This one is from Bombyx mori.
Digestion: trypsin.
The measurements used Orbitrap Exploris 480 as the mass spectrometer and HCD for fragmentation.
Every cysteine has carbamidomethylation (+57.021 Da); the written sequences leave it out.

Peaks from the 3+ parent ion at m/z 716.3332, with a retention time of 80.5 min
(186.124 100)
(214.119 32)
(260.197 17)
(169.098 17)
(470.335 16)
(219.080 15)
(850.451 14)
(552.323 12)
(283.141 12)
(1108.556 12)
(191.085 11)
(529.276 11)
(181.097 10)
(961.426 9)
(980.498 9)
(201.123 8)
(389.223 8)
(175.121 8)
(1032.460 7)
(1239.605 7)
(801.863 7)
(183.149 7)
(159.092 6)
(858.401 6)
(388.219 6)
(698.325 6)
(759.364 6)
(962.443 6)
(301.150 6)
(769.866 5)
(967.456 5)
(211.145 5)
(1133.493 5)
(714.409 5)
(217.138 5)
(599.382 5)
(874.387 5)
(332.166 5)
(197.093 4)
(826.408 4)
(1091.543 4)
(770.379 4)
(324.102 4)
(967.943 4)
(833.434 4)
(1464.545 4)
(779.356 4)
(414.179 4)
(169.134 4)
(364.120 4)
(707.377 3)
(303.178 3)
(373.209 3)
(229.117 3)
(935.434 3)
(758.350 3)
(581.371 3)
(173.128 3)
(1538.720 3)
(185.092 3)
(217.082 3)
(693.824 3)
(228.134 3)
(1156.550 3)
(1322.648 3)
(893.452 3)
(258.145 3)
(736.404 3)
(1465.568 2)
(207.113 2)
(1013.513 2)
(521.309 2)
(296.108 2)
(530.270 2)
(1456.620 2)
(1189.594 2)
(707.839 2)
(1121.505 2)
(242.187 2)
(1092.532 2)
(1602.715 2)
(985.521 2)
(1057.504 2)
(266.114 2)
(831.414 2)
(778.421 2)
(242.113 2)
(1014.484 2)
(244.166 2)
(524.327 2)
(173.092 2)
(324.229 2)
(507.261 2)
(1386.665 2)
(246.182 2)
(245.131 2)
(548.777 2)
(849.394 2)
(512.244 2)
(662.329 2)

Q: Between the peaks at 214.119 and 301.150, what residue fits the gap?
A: Spacing 87.031 -> serine (S), residue mass 87.032.

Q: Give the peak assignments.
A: 260.197 -> y2, 470.335 -> y4, 599.382 -> y5, 714.409 -> y6, 980.498 -> y8, 1108.556 -> y9, 1239.605 -> y10, 1386.665 -> y11, 693.824 -> y11^2, 758.350 -> y12^2, 1602.715 -> y13, 801.863 -> y13^2, 858.401 -> y14^2, 967.456 -> y16^2, 214.119 -> b2, 301.150 -> b3, 242.187 -> y2-H2O, 581.371 -> y5-H2O, 1091.543 -> y9-NH3, 1322.648 -> y11-CH4SO, 1538.720 -> y13-CH4SO, 769.866 -> y13-CH4SO^2, 826.408 -> y14-CH4SO^2, 849.394 -> y14-H2O^2, 197.093 -> b2-NH3, 283.141 -> b3-H2O, 414.179 -> b4-H2O, 186.124 -> a2, 173.128 -> int LS-CO, 183.149 -> int PI-CO, 191.085 -> int SM-CO, 201.123 -> int LS, 211.145 -> int PI, 217.082 -> int SE, 217.138 -> int ML-CO, 219.080 -> int SM, 245.131 -> int ML, 324.229 -> int PIL, 332.166 -> int SML, 364.120 -> int SEM(+15.99)

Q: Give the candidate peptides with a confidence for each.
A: NVSMLSEM(+15.99)MQEHDEPILK
Estimated probability: 95%
Competing matches: NVSMLSEMM(+15.99)QEHDEPILK [5%]

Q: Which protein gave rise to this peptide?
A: Nucleosome assembly protein (692892, A0A8R2DN66), residues 239 to 256.

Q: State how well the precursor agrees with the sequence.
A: The theoretical value, m/z 716.3321, yields a relative error of +1.5 ppm.

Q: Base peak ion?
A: The ion a2 gives the peak at m/z 186.124; it corresponds to the first 2 residues (NV), charge 1+, minus CO.